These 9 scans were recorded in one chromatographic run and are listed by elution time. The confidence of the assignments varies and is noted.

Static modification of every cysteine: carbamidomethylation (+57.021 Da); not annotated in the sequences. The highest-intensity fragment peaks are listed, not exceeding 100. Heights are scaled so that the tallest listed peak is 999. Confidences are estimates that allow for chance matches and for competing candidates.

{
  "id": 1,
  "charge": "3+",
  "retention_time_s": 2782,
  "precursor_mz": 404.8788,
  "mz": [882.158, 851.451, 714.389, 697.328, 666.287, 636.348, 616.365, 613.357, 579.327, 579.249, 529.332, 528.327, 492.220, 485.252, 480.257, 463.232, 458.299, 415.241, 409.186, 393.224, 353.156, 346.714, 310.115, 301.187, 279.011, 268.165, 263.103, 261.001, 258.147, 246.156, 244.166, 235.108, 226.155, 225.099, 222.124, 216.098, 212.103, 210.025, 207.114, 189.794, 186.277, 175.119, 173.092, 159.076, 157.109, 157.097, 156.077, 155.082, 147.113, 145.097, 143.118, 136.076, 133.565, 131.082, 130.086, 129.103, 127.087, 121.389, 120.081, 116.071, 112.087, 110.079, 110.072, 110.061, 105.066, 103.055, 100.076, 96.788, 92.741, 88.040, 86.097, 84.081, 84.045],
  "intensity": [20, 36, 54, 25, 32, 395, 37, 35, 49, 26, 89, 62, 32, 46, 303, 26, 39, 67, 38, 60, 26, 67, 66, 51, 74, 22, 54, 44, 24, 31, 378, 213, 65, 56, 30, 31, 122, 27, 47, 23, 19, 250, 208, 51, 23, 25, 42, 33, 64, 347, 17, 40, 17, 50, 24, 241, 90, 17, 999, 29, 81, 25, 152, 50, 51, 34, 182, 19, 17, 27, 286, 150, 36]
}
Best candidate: none found

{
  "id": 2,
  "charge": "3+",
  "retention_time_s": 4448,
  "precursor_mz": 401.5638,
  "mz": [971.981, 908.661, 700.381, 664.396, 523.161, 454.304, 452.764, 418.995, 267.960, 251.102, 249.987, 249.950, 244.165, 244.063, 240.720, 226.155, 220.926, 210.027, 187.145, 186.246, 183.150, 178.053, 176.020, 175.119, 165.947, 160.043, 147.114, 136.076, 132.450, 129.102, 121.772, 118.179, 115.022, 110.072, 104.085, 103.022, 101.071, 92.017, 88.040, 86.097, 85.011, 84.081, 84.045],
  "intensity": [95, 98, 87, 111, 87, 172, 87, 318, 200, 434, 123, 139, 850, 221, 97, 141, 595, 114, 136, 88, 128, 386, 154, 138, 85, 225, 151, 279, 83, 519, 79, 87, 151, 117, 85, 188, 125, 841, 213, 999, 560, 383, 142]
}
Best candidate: not identified

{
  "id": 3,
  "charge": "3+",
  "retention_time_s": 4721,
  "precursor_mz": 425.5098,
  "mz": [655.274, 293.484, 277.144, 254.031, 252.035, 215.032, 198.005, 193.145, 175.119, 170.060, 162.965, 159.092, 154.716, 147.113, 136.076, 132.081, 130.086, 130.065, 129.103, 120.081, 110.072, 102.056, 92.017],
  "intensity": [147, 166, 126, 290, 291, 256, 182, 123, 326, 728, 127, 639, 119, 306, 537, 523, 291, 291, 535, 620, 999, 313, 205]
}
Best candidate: none found

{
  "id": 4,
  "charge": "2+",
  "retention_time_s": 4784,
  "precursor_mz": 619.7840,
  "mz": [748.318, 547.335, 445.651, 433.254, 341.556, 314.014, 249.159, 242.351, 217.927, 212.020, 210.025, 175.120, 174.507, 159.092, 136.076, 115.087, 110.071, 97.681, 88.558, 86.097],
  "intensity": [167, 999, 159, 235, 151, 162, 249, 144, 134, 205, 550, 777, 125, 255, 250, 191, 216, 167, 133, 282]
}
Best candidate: none found

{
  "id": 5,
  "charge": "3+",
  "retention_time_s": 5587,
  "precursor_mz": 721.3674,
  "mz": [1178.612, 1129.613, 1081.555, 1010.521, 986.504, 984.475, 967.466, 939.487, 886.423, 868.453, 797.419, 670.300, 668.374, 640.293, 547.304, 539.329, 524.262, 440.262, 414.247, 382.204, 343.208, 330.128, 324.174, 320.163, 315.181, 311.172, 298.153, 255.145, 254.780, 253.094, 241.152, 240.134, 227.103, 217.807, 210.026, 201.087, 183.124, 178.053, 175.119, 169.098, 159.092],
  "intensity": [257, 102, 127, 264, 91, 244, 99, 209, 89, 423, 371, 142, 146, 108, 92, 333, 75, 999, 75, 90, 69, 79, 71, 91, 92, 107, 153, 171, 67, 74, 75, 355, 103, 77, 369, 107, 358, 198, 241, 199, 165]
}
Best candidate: unassigned

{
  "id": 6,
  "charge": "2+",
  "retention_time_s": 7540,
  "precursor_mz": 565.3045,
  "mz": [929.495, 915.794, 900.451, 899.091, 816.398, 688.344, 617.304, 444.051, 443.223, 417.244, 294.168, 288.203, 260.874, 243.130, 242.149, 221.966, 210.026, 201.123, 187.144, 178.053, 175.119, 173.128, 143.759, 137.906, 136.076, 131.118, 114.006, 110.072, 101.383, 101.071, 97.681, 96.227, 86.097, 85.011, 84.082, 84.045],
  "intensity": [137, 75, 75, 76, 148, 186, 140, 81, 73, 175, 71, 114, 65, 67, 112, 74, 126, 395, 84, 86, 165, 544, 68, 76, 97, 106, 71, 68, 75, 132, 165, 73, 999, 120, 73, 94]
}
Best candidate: SLLPCSPSLR
Assignment confidence: toss-up
Peak identities: {"imm(L/I)": 86.097, "a2": 173.128, "y1": 175.119, "b2": 201.123, "y2": 288.203, "y7": 816.398, "y8": 929.495}

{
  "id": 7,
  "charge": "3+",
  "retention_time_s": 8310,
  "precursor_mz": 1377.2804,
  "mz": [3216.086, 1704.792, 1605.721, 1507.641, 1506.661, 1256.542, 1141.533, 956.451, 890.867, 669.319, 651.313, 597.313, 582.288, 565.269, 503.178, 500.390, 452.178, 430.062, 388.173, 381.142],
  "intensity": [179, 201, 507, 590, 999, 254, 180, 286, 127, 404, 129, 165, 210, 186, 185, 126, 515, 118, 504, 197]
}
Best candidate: unassigned

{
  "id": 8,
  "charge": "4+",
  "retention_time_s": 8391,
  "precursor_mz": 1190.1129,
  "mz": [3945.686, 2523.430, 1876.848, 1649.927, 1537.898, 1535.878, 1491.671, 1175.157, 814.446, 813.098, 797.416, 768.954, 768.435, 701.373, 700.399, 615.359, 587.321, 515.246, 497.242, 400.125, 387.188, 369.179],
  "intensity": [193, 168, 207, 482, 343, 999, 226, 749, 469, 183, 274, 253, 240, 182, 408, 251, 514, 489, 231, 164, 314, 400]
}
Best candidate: not identified

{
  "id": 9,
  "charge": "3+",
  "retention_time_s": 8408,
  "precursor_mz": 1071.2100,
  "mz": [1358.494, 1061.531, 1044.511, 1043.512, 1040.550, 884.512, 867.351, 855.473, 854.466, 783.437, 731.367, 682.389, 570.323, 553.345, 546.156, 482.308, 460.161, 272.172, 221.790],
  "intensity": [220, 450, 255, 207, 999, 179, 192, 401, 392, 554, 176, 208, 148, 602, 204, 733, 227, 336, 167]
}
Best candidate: unidentified

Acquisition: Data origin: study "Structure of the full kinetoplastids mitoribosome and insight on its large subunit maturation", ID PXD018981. Organisms in this study: Leishmania tarentolae and Trypanosoma cruzi cruzi. Protease for the digest: trypsin. The peptides were measured on Q Exactive.